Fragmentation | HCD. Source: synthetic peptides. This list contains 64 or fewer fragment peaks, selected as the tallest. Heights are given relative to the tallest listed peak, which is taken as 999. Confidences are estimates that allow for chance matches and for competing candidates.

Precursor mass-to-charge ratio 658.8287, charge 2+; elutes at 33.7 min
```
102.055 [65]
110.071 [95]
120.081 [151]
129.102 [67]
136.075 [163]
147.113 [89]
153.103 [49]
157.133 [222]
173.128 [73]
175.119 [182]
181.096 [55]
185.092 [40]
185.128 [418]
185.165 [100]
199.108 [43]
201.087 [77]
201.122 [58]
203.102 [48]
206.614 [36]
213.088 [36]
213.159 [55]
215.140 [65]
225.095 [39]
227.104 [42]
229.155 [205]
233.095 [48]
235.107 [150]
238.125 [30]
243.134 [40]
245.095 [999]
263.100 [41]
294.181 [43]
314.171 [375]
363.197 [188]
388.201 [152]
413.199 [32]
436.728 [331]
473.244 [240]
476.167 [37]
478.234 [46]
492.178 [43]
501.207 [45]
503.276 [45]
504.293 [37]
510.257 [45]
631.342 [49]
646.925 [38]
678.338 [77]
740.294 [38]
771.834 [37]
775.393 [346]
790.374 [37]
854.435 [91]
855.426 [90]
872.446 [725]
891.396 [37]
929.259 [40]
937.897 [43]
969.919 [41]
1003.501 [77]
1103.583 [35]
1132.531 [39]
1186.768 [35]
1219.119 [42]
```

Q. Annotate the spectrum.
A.
872.446: y8
185.128: b2
314.171: b3
775.393: y7
436.728: y8^2
157.133: a2
363.197: y3
175.119: y1
388.201: y7^2
854.435: y8-18
855.426: y8-17
678.338: y6
201.087: internal-AE
173.128: internal-SL-28
102.055: immonium E
201.122: internal-SL
510.257: internal-PPSLD
185.092: internal-PS
1132.531: y10
413.199: internal-PSLD

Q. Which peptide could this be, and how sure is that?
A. LAEMPPSLDTSR
P(correct): 99%

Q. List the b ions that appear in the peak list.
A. b2 and b3.